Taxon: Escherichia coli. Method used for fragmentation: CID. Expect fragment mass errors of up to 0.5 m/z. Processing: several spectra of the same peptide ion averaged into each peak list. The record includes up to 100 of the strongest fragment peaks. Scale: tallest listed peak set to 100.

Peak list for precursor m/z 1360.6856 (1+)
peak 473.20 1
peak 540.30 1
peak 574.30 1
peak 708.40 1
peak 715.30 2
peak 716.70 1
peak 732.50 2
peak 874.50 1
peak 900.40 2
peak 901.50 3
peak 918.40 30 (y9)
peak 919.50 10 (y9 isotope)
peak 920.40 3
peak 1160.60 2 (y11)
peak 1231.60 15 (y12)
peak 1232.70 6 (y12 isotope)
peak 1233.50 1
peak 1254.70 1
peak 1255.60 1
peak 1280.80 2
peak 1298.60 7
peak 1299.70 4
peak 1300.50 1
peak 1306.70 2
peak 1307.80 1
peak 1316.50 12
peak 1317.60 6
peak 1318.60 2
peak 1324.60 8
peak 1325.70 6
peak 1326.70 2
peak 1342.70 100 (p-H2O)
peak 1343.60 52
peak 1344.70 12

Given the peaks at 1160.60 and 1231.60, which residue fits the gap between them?
The spacing comes out at 71.00. That corresponds to alanine (A), residue mass 71.04.

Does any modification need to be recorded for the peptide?
No modification to report.

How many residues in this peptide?
It contains 13 residues.

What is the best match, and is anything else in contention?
{"EALEWGTTGAGLR": "99%"}

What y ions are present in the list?
y9, y11 and y12.

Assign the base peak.
Peak m/z 1342.70 -> p-H2O: the whole peptide after loss of water.